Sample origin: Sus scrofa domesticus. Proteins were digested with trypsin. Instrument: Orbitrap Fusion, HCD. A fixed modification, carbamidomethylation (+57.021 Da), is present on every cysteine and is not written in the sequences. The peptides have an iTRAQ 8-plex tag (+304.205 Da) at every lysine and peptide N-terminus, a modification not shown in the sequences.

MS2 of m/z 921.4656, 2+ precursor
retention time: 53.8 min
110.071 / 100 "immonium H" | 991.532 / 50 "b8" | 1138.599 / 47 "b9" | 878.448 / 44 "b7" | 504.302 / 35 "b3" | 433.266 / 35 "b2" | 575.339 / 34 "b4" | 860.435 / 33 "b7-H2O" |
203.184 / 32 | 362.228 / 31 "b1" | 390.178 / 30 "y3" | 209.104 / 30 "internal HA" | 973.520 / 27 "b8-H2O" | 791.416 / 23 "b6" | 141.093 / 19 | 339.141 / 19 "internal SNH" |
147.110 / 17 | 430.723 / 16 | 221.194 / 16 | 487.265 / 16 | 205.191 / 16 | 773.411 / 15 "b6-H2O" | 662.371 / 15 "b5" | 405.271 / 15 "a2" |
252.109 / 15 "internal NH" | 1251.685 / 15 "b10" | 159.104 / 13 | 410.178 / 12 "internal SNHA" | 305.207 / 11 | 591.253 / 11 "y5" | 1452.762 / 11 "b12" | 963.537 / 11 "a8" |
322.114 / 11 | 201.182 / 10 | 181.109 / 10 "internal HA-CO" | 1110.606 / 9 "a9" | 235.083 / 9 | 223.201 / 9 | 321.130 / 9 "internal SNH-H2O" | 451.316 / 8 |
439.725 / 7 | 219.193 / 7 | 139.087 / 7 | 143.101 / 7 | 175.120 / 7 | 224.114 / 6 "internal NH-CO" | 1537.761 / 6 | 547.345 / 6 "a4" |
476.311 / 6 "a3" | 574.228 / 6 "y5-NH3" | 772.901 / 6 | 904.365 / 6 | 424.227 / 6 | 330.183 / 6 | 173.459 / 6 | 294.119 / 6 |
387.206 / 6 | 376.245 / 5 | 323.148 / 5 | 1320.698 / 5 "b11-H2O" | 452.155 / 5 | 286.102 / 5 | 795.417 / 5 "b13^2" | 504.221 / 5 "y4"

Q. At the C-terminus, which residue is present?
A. Tyrosine, written Y.

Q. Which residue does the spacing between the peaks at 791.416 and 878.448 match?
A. For a gap of 87.032, the match is serine (S), with residue mass 87.032.

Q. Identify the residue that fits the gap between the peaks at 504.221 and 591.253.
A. Spacing 87.032 -> serine (S), residue mass 87.032.

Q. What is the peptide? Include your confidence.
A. GAAASESLFISNHAY [very high, 99%]